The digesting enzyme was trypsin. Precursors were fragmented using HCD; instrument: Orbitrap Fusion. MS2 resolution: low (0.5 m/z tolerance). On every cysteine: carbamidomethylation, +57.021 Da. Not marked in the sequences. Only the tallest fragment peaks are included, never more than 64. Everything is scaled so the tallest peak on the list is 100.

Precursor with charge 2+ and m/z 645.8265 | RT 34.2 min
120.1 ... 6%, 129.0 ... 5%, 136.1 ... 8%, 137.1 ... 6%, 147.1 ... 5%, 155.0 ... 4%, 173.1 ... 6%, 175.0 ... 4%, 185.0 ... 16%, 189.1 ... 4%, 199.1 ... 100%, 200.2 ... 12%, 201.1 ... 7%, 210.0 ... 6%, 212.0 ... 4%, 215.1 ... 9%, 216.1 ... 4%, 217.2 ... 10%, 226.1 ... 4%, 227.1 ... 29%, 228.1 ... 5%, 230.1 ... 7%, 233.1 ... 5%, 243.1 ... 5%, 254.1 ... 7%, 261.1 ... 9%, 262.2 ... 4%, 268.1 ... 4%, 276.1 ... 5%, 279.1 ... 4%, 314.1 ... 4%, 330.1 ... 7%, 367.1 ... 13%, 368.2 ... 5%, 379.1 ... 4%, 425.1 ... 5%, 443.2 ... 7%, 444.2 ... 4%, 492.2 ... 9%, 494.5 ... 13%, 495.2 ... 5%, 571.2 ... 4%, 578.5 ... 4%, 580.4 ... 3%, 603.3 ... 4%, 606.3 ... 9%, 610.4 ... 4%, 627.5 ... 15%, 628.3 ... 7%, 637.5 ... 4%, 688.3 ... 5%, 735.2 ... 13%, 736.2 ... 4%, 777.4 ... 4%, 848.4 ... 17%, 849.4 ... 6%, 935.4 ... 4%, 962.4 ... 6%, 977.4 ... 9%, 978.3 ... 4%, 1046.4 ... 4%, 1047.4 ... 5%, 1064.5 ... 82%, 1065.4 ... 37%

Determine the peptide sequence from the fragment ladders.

For precursor m/z 645.8265 and charge 2+: neutral mass 1289.638 Da.

From the C-terminus, the y series, with water plus one proton (19.018) as its origin:
y1 147.1: +128.1 = K/Q
y2 276.1: +129.0 = E
y4 492.2: +216.1 = a gap that could be D + T, or E + S
y5 606.3: +114.1 = N
y6 735.2: +128.9 = E
y7 848.4: +113.2 = L/I
y8 977.4: +129.0 = E
y9 1064.5: +87.1 = S
The last y ion falls 226.1 short of MH+, which corresponds to a gap that could be E + P, or L/I + L/I

From a start of one proton (1.007), the b ions read from the N-terminal end:
b2 227.1: +226.1 = a gap that could be E + P, or L/I + L/I
b3 314.1: +87.0 = S
b4 443.2: +129.1 = E

The steps fix [226.1 Da]SELEN[216.1 Da]E(K/Q), where a mass stands for residues that they leave open. Each L may be isoleucine.

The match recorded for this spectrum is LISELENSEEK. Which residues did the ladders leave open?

226.1: LI, 226.168 by calculation
216.1: SE, 216.075 by calculation
The whole peptide comes to 1289.635 Da, against 1289.638 measured.

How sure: 0.99
Assigned peaks:
a2 199.1
y9 1064.5
y9 isotope 1065.4
b2 227.1
y7 848.4
y6 735.2
y8 977.4
y5 606.3
y4 492.2
b4 443.2
y7 isotope 849.4
y2 276.1
y9-NH3 1047.4
y1 147.1
y1-H2O 129.0
b3 314.1
y8 isotope 978.3
y6 isotope 736.2
y9-H2O 1046.4